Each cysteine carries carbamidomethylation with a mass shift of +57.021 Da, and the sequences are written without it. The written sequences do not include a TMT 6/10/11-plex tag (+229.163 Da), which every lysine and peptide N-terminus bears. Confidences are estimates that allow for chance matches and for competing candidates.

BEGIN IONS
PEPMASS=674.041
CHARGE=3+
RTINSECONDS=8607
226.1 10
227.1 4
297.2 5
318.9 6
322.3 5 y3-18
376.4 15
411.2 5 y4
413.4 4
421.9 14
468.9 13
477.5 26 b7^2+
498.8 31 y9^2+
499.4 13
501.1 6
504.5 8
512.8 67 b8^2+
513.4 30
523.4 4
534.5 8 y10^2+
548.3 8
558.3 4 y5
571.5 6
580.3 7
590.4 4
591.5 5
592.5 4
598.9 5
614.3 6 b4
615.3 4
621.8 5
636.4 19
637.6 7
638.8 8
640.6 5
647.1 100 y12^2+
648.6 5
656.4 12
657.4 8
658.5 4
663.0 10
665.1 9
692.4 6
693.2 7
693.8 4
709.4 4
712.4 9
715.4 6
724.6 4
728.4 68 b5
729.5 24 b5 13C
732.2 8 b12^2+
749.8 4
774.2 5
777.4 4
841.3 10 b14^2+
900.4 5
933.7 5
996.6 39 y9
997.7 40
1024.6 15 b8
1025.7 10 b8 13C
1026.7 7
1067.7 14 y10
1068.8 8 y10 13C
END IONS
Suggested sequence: AAEINPQAPEVLFALAH - confident
PTMs: only the fixed ones
Theoretical neutral mass: 2019.0992 Da
Share of listed intensity explained: 54%
Backbone bonds with an ion: 7 of 16
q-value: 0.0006
Species: Paratrimastix pyriformis
Neutral mass: 2019.101 Da
Peptide ends: one end was not made by the enzyme
Residues whose order the peaks leave open: A1-I4, P6-Q7, P9-L12, L15-H17

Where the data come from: In terms of species, the sample is from Paratrimastix pyriformis. Recorded for this sample: material: cells; tmt channels: differential centrifugation subcellular fractions (LOPIT). Proteins were cut into peptides with trypsin. For these measurements the instrument was Orbitrap Fusion and fragmentation was done by CID. Fragment m/z values are accurate only to about 0.5.